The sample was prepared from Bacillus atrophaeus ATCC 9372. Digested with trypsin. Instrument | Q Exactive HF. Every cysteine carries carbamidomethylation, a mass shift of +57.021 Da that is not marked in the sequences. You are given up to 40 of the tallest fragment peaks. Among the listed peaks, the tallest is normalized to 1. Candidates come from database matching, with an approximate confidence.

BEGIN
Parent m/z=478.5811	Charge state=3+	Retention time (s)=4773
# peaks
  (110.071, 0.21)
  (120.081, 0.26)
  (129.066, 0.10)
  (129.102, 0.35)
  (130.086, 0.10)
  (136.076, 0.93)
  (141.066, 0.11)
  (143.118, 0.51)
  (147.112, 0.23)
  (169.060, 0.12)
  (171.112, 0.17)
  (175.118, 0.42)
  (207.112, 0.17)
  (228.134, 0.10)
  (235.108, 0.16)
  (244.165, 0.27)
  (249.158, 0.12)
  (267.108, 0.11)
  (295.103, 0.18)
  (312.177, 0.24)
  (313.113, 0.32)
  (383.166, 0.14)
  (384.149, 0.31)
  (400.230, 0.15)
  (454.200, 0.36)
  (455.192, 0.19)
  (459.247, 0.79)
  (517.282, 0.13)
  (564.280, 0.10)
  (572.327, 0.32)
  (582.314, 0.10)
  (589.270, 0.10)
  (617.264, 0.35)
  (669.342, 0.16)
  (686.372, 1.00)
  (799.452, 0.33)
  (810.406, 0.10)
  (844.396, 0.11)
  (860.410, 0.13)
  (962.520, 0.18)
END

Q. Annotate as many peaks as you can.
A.
y1 +R: 175.118
y2 +H: 312.177
y3 +F: 459.247
y4 +I: 572.327
y5 +N: 686.372
y6 +L: 799.452
y6^2: 400.230
y7 +Y: 962.520
y8^2 +A: 517.282
y5-17: 669.342
b2-17: 169.060
b4-17: 313.113
b5-18: 383.166
b5-17: 384.149
b6-18: 454.200
b6-17: 455.192
b7-18: 617.264
b9-18: 844.396
int. GA: 129.066
int. AY-28: 207.112
int. LN: 228.134
int. AY: 235.108
imm H: 110.071
imm F: 120.081
imm Y: 136.076

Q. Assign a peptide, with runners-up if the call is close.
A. QGSGAAYLNIFHR
Confidence: almost certain

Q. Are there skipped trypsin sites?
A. None present.